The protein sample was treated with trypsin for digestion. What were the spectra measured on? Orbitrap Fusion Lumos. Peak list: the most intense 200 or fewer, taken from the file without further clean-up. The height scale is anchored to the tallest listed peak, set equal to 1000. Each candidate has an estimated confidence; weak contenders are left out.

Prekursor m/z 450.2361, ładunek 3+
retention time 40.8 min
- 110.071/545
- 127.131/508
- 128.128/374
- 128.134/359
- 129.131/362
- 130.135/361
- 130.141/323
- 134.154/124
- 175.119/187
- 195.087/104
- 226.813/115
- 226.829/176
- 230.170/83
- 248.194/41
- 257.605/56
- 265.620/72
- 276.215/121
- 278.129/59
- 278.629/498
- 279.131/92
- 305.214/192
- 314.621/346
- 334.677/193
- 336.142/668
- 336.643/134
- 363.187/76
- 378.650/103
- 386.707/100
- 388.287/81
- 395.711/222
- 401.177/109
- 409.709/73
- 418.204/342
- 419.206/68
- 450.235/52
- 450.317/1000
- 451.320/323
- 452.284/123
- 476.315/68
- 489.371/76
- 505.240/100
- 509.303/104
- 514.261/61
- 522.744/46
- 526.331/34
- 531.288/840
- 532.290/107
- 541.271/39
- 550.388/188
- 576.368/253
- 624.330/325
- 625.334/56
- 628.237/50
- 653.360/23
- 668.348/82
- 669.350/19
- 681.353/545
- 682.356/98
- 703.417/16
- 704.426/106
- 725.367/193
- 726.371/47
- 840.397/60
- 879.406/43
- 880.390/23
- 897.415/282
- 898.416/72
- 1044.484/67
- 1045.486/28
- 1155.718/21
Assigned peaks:
- immonium H, 110.071
- reporter, 127.131
- reporter, 128.128
- reporter, 128.134
- reporter, 129.131
- reporter, 130.135
- reporter, 130.141
- reporter, 134.154
- y1, 175.119
- internal-GH, 195.087
- tag ion, 305.214
- y5^2+, 334.677
- y6^2+, 363.187
- y3-NH3, 401.177
- b5^2+, 409.709
- y3, 418.204
- y3 M+1, 419.206
- parent^3+, 450.235
- b1, 452.284
- b2, 509.303
- y4-NH3, 514.261
- y4, 531.288
- y4 M+1, 532.290
- b3, 624.330
- b3 M+1, 625.334
- a4, 653.360
- y5, 668.348
- y5 M+1, 669.350
- b4, 681.353
- b4 M+1, 682.356
- y6, 725.367
- y6 M+1, 726.371
- y7, 840.397
- y8-H2O, 879.406
- y8-NH3, 880.390
- y8, 897.415
- y8 M+1, 898.416
Putative peptide: (tmtpro)-FGDGHLNER [0.99]
Modifications: a TMTpro tag on the N-terminus | Calculated mass: 1347.6856 Da | Backbone bonds with an ion: 7 of 8 | Neutral mass: 1347.686 Da